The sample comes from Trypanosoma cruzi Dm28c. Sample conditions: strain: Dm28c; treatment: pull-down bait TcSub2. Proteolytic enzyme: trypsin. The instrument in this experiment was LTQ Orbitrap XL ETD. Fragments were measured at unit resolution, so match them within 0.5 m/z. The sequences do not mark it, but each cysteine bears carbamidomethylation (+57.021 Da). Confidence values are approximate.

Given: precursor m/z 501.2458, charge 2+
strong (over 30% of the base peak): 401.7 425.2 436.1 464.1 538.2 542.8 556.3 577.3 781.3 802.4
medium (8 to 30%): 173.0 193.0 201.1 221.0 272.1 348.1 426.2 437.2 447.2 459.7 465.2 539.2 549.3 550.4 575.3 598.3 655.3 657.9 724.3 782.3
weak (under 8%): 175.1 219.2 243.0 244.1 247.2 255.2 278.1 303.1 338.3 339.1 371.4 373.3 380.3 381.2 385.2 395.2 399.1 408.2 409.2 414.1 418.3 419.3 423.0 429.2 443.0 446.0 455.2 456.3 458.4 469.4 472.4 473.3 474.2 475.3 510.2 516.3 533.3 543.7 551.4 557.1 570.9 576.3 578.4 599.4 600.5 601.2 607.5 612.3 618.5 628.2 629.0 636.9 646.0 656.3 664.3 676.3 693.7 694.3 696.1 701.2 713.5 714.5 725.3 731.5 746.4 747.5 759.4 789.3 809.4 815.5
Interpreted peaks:
175.1,y1 +R
425.2,y3 +SY
538.2,y4 +I
724.3,y5 +W
781.3,y6 +G
221.0,b2 +GY
278.1,b3 +G
464.1,b4 +W
577.3,b5 +I
664.3,b6 +S
809.4,b7-H2O
193.0,a2
426.2,y3 13C
465.2,b4 13C
539.2,y4 13C
578.4,b5 13C
725.3,y5 13C
782.3,y6 13C
Shortlist:
1. GYGWISYR - 99%
PTMs: none; Calculated monoisotopic mass: 1000.4767 Da; Error: +0.4 ppm; Cleavages seen: 6 of 7; Observed mass: 1000.477 Da